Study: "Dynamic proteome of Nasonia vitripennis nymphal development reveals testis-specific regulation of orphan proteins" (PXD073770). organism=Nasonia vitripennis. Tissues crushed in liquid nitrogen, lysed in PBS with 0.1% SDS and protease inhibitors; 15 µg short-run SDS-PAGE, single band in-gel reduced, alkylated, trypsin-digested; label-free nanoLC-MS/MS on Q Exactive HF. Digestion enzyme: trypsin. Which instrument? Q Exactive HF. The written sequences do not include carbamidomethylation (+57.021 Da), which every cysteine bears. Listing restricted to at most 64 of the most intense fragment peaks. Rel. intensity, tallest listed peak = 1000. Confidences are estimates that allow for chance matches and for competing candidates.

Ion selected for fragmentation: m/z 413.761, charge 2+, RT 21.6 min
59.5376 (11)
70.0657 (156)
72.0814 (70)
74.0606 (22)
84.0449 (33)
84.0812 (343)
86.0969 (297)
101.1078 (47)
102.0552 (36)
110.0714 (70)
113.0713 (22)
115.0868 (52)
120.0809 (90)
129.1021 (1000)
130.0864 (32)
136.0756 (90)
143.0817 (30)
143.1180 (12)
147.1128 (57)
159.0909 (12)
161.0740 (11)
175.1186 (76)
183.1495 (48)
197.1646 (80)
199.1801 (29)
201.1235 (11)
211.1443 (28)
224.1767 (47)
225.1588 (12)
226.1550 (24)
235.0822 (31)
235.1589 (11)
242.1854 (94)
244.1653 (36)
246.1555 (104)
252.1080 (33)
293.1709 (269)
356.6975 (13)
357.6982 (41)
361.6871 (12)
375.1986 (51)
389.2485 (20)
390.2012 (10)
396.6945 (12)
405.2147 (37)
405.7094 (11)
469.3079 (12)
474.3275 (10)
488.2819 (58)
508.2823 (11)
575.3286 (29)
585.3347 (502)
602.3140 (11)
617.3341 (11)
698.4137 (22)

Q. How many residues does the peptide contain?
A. 7 residues long.

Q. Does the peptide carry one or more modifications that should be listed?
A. No, there is none to report.

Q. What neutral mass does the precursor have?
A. First m/z − 1.00728, then × 2: 825.507 Da.

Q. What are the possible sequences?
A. KLPIEAR
Confidence: 0.99

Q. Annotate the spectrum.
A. y5 = 585.3347, imm. K-NH3 = 84.0812, imm. L/I = 86.0969, y5^2 = 293.1709, imm. P = 70.0657, y2 = 246.1555, b2 = 242.1854, y1 = 175.1186, y4 = 488.2819, y3 = 375.1986, int. LP-CO = 183.1495, a1 = 101.1078, b2-H2O = 224.1767, imm. E = 102.0552, imm. E-H2O = 84.0449, int. LP = 211.1443, y6 = 698.4137, b2-NH3 = 225.1588